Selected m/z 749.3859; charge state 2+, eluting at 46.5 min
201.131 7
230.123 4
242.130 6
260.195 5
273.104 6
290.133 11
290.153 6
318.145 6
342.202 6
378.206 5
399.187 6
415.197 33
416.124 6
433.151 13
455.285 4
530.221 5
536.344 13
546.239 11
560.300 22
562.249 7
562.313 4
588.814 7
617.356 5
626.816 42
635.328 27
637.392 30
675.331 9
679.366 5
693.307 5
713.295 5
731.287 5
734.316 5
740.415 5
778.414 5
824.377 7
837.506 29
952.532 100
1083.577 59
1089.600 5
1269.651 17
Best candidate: DIWMDSITYLLK (0.99)
PTMs: none; Formula: C70H108N14O20S; Calculated monoisotopic mass: 1496.7585 Da; Precursor mass error: -0.8 ppm; Bond coverage: 7 of 11; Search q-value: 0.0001; Observed mass: 1496.757 Da; Residues whose order the peaks leave open: D1-I2, S6-I7, Y9-L10, L11-K12
Marked peaks: 952.532 is y8, 1083.577 is y9, 626.816 is y10-17^2, 415.197 is b3, 637.392 is y5, 837.506 is y7, 635.328 is y10^2, 1269.651 is y10, 536.344 is y4, 433.151 is int. WMD, 546.239 is b4, 260.195 is y2

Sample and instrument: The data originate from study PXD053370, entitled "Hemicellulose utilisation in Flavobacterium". Sample source (organism): Flavobacterium sp. F52. Proteins were proteolysed with trypsin. What were the spectra measured on? Orbitrap Fusion.